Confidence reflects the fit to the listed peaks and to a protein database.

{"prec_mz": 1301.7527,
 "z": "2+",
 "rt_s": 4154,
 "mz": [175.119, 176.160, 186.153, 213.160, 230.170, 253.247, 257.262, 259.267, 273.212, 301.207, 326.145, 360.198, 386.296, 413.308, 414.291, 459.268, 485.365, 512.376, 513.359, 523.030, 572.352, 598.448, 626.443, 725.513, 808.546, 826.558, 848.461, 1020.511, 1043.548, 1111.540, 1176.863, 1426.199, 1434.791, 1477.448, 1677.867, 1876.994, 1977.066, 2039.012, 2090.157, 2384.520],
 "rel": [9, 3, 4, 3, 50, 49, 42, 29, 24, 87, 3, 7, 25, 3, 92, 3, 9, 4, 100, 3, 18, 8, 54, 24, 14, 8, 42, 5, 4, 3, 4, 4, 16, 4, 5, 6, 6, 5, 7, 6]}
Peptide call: [TMT6plex]-AIVIVTVNEGK[TMT6plex]GDFELVGQR, probability 0.99
Molecular formula: C111[13C]8H198N28[15N]2O34
Monoisotopic mass: 2601.4896 Da
Cleavages seen: 14 of 19
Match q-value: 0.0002
Observed mass: 2601.491 Da
Residues the ladder does not order: N8-E9, G10-K11, G12-D13, F14-E15, G18-Q19
Fragment matches:
175.119: y1
360.198: y3
459.268: y4
572.352: y5
848.461: y7
1020.511: y9
1434.791: y11
1677.867: y13
1977.066: y16
2090.157: y17
301.207: b1
414.291: b2
513.359: b3
626.443: b4
725.513: b5
826.558: b6
808.546: b6-H2O
273.212: a1
386.296: a2
485.365: a3
598.448: a4
213.160: internal-IV
230.170: whole tag

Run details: The sample under study is from Lathyrus oleraceus subsp. oleraceus. The sample: material: seed protein isolate. The protein sample was treated with trypsin for digestion. Which instrument? Q Exactive.